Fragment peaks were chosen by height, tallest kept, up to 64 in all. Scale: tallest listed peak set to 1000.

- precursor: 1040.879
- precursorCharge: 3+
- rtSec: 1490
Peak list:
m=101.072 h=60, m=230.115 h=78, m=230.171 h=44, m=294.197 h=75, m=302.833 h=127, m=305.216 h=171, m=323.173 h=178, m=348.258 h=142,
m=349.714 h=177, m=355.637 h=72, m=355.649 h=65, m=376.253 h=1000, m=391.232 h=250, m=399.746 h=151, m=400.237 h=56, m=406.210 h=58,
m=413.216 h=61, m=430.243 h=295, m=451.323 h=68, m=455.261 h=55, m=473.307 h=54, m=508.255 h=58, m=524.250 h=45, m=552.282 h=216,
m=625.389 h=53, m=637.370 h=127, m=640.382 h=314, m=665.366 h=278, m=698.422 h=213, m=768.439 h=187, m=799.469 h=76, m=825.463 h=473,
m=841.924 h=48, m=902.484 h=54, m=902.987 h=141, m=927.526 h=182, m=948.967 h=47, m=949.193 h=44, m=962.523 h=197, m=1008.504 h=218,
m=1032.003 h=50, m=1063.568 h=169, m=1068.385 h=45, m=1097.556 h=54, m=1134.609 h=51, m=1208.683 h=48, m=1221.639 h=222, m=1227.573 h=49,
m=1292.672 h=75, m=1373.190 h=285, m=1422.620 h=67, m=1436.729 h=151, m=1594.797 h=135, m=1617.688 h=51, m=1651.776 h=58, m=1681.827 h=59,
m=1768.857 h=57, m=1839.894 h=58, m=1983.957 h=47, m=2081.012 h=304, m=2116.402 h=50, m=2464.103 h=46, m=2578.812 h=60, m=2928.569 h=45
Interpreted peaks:
mz,ion
430.24,y4
640.38,y6
768.44,y8
825.46,y9
962.52,y10
1063.57,y11
1134.61,y12
1221.64,y13
1292.67,y14
1436.73,y16
1594.80,y18
1681.83,y19
1768.86,y20
1839.89,y21
948.97,y22²⁺
1983.96,y23
2081.01,y24
1097.56,y25²⁺
1373.19,y30²⁺
376.25,b1
473.31,b2
698.42,b4
799.47,b5
927.53,b6
413.22,y4-NH3
1032.00,y24-H2O²⁺
348.26,a1
230.12,internal-QT
323.17,internal-PPQ
552.28,internal-PPQTQ
665.37,internal-PPQTQL
101.07,imm(Q)
305.22,tag ion
Candidate peptides:
- [+304.2071]-APPQTQLPSGASSGTGSASATHGGAPLPGTR - firm, 99%
Chemical formula: C125[13C]7H215N39[15N]2O46
Calculated monoisotopic mass: 3119.5920 Da
Matched intensity: 70%
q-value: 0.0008
Protein match: Large proline-rich protein BAG6 (Bag6, Q9Z1R2)
Precursor neutral mass: 3119.615 Da
Order taken from the database: P3-Q4, G14-T15, G16-S17, G24-A25, P26-L27, P28-R31

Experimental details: Sample origin: Mus musculus. The study examines how protein solubility (the insoluble proteome) changes in mouse white adipose tissue with aging. Soluble and insoluble tissue fractions were labeled with 18-plex TMT, pooled into one mix, and analyzed as a series of basic pH reverse phase fractions. Protease: trypsin. Instrument: Q Exactive HF; fragmentation: HCD.